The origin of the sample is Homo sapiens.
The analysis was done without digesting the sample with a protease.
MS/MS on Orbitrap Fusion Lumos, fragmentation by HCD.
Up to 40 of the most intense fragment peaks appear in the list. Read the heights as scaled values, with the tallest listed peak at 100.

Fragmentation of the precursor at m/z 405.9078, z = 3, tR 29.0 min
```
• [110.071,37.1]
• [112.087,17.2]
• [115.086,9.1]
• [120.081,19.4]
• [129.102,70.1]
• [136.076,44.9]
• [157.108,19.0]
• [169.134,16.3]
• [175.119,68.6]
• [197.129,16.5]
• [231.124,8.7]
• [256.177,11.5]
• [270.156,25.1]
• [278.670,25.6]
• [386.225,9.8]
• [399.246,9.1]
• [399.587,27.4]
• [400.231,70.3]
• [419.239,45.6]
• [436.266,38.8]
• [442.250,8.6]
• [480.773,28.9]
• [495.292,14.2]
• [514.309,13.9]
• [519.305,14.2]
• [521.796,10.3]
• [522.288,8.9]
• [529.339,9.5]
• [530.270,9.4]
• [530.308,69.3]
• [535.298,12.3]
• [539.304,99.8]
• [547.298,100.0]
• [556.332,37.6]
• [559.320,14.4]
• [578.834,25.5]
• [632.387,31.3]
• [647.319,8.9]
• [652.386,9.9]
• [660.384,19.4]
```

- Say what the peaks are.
  547.298 -> b4; 539.304 -> y4-NH3; 400.231 -> p-NH3^3; 530.308 -> y8^2; 175.119 -> y1; 419.239 -> b3; 136.076 -> immonium Y; 556.332 -> y4; 632.387 -> a5; 480.773 -> y7^2; 278.670 -> y4^2; 270.156 -> y4-NH3^2; 120.081 -> b2-NH3^2; 660.384 -> b5; 157.108 -> y1-H2O; 112.087 -> immonium R-NH3; 519.305 -> a4; 256.177 -> b2; 521.796 -> y8-NH3^2; 652.386 -> y5-NH3; 530.270 -> b4-NH3; 442.250 -> y3-NH3

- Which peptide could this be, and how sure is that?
  RVYQIPQRR (99%)